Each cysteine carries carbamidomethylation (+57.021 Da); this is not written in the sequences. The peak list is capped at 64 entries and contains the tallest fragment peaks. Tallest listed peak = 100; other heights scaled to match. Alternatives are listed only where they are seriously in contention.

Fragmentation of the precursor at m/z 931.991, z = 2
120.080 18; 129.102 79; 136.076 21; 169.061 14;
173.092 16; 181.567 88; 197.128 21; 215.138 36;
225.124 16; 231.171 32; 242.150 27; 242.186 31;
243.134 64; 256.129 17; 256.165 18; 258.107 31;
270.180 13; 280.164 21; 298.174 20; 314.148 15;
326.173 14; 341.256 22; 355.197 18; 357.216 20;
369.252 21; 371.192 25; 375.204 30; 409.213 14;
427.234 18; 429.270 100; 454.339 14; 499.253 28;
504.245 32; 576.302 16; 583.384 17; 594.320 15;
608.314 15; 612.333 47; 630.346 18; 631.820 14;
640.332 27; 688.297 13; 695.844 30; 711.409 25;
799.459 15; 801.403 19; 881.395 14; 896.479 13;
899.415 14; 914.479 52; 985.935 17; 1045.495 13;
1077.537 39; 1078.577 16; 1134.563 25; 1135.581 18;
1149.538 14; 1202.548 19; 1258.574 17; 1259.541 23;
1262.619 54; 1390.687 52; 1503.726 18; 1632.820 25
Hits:
1) IKVIESEDYGQQLEIV | 99%
PTMs: none
Molecular formula: C83H135N19O29
Theoretical neutral mass: 1861.9673 Da
Bond coverage: 11 of 15
Protein match: Ribosome maturation protein SBDS (SBDS, Q9Y3A5)
Position in protein: 194-209
Taxon: Homo sapiens
Observed mass: 1861.967 Da
Order not fixed by the main ion series: I1-K2, S6-E7, L13-E14, I15-V16
Peak labels:
y2: 231.171
b2: 242.186
b3: 341.256
b4: 454.339
b5: 583.384
b7: 799.459
b8: 914.479
b9: 1077.537
b10: 1134.563
b11: 1262.619
b11++: 631.820
b12: 1390.687
b12++: 695.844
b14: 1632.820
y6-H2O: 711.409
b8-H2O: 896.479
GQQ internal: 314.148
QLE internal: 371.192
GQQL internal: 427.234
QQLE internal: 499.253
imm Y: 136.076

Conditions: The sample comes from Homo sapiens. Protease for the digest: chymotrypsin. Measured on Orbitrap Eclipse (HCD).